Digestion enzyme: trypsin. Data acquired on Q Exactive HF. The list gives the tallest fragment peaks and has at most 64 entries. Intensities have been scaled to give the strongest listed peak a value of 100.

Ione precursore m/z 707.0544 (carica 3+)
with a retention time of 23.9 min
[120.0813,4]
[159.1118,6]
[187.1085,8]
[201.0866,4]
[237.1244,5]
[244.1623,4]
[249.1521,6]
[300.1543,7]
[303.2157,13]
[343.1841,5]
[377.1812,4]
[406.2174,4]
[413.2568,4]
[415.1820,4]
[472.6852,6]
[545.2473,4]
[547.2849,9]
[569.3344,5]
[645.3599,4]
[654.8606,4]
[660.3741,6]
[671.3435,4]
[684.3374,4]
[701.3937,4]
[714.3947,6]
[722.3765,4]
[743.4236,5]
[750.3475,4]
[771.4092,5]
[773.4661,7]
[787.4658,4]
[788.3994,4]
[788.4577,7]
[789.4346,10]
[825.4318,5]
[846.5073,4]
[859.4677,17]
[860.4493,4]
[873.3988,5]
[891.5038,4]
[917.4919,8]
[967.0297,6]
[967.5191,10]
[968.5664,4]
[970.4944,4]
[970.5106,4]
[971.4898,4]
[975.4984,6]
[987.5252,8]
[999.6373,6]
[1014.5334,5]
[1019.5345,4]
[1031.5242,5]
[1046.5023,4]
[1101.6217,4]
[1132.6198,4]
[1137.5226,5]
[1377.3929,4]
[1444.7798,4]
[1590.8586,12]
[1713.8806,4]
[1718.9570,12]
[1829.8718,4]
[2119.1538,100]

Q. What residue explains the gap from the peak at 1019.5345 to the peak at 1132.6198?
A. The gap comes to 113.0853. The residue that fits is leucine or isoleucine (L/I), residue mass 113.0841.

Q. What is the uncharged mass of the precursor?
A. Taking the proton mass 1.00728 off the m/z and then multiplying by 3 gives 2118.141 Da.

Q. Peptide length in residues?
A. 18 residues long.

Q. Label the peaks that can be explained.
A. Imm-F at 120.0813; a(2) at 159.1118; b(2) at 187.1085; y(2) at 303.2157; y(4) at 547.2849; y(5) at 660.3741; y(6)-NH3 at 771.4092; y(7) at 859.4677; y(15)++ at 917.4919; y(16)++ at 967.0297; y(8)-NH3 at 970.4944; y(8)-NH3 13C at 971.4898; y(8) at 987.5252; b(9) at 1019.5345; b(10) at 1132.6198; y(13) at 1590.8586; y(14) at 1718.9570; precursor at 2119.1538

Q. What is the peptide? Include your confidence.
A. SVVDKFLTELQAQLEDKR, probability 0.99

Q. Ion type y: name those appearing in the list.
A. y2, y4, y5, y7, y8, y13, y14, y15 and y16.